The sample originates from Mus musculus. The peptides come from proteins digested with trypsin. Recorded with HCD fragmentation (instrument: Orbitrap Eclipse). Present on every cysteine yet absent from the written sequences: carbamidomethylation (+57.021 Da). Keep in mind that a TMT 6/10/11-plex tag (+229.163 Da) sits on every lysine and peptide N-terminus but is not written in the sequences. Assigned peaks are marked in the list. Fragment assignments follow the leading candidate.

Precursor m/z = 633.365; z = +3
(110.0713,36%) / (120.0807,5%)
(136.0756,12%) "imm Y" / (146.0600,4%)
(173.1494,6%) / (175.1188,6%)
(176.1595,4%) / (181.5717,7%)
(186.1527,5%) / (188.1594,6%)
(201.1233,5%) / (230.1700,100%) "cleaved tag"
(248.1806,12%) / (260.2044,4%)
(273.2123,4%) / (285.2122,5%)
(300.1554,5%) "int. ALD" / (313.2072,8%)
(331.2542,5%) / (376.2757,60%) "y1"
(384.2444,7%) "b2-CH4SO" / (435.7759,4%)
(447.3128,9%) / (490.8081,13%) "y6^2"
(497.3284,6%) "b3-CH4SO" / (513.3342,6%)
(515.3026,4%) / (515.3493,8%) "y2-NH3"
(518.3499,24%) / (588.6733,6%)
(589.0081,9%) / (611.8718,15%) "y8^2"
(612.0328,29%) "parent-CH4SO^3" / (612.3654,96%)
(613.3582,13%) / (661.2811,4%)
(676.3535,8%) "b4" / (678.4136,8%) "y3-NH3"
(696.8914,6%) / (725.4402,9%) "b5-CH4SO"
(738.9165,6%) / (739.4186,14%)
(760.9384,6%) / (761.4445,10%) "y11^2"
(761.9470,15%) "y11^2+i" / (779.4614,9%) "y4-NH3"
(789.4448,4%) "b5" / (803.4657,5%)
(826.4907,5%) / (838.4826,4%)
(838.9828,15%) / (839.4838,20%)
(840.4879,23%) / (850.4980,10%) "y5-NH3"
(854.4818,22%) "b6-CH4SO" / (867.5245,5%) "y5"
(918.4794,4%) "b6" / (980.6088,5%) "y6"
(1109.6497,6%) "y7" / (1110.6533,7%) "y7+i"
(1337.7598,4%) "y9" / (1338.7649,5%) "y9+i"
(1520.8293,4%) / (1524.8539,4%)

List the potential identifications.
{"M[+15.9949]ALDIEIATYRK": "secure, 99%"}

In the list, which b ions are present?
b4, b5 and b6.

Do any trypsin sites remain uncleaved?
Total missed: 1 (after R11).

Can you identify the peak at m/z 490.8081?
The signal at m/z 490.8081 is annotated y6^2: the last 6 residues (IATYRK), charge 2+.

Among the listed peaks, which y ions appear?
y1, y5, y6, y7, y8, y9 and y11.